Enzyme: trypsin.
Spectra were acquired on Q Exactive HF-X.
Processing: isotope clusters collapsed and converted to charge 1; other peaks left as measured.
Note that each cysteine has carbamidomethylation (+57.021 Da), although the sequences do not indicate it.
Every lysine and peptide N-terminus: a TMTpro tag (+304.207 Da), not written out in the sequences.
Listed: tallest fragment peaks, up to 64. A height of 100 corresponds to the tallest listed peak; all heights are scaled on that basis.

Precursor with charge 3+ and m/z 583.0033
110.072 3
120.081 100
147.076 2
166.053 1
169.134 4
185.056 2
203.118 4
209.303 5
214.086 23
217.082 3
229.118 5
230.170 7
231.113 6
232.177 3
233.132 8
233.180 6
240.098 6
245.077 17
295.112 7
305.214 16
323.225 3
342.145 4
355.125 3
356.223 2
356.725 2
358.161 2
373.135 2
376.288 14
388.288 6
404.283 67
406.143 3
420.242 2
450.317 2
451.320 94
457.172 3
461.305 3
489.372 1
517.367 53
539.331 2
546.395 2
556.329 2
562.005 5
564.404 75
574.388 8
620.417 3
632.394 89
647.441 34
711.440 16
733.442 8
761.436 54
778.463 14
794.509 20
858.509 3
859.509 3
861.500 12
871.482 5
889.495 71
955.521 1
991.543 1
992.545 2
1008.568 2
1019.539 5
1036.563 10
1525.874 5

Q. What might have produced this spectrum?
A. VIDEQFM[Oxidation]LK - 0.99

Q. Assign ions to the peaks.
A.
imm. F: 120.08
y1: 451.32
b3: 632.39
y2: 564.40
b5: 889.50
b1: 404.28
b4: 761.44
b2: 517.37
y3-CH4SO: 647.44
y4-CH4SO: 794.51
internal-DE: 245.08
tag ion: 305.21
y3: 711.44
a1: 376.29
a5: 861.50
b6: 1036.56
a4: 733.44
internal-FM[Oxidation]: 295.11
b5-H2O: 871.48
internal-ID: 229.12
b6-NH3: 1019.54
internal-DE-CO: 217.08
internal-DEQ-H2O: 355.13
y4: 858.51
a6: 1008.57
internal-DEQ: 373.14
y3++: 356.22
internal-IDE: 358.16
y2-H2O: 546.40
a2: 489.37

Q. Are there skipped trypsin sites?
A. No.